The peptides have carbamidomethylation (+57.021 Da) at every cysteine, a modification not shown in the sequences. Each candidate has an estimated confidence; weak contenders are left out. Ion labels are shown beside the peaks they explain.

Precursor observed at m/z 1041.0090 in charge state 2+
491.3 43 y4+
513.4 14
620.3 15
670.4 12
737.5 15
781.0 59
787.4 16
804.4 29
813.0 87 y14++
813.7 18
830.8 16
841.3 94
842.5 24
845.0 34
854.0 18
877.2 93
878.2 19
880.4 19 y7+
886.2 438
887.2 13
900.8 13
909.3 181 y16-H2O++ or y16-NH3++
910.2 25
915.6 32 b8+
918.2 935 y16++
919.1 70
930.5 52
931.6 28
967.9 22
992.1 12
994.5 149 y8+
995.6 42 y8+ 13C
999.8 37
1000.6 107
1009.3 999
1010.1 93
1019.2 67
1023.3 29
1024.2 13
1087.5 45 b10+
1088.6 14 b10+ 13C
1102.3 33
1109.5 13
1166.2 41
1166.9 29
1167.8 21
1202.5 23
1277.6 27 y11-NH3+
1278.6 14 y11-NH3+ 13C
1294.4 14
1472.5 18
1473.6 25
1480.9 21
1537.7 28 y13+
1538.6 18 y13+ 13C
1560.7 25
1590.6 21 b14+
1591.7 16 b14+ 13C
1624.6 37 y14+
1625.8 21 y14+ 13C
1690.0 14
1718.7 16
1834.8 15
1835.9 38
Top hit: FVPISGWQGDNM[Oxidation]IEKSEK
Match confidence: 99%
Not ruled out: nothing close
Precursor error: +4.8 ppm; Matched intensity: 38%; Backbone bonds with an ion: 7 of 17; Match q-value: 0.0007; Observed mass: 2080.003 Da; Residues whose order the peaks leave open: F1-V2, P3-I4, G6-Q8, G9-D10, M12-E14, K15-K18

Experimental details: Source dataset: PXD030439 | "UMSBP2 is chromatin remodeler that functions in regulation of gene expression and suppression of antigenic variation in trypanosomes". The sample comes from Trypanosoma brucei. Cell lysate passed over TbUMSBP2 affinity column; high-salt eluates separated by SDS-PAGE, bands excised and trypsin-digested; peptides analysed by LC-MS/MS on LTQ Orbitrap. Protein digestion was performed with trypsin. Fragment spectra were generated by CID and measured on LTQ Orbitrap. Fragment tolerance: 0.5 m/z.